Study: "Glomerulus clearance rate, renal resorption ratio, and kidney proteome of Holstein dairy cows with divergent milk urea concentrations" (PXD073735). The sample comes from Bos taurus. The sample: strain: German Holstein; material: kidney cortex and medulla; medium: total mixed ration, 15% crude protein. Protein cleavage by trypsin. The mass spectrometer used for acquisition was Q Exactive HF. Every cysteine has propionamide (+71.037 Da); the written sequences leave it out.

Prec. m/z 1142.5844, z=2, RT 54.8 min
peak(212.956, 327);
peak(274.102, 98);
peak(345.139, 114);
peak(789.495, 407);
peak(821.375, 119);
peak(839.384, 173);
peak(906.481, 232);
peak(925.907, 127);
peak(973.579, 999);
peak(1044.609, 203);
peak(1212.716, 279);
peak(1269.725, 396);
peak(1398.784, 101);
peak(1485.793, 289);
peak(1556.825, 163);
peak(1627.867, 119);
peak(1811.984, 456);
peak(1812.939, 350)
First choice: ASDAQPSAASEGPAAPSPPPPLLR
Posterior probability: 99%
Molecular formula: C99H158N28O34
Monoisotopic mass: 2283.1495 Da
Error: +2.1 ppm
Cleavages seen: 12 of 23
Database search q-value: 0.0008
Source protein: Synaptic vesicle membrane protein VAT-1 homolog (VAT1, F1MUP9)
Location: 35-58
Species: Bos taurus
Precursor neutral mass: 2283.154 Da
Cleavage: one end was not made by the enzyme
Order not shown by the fragments: A1-D3, P6-S7, P13-A14, P16-S17, P18-R24
Peak annotations:
973.579	y9
1811.984	y19
789.495	y7
1269.725	y13
1485.793	y15
1212.716	y12
906.481	y19^2
1044.609	y10
1556.825	y16
1627.867	y17
345.139	b4
1398.784	y14
274.102	b3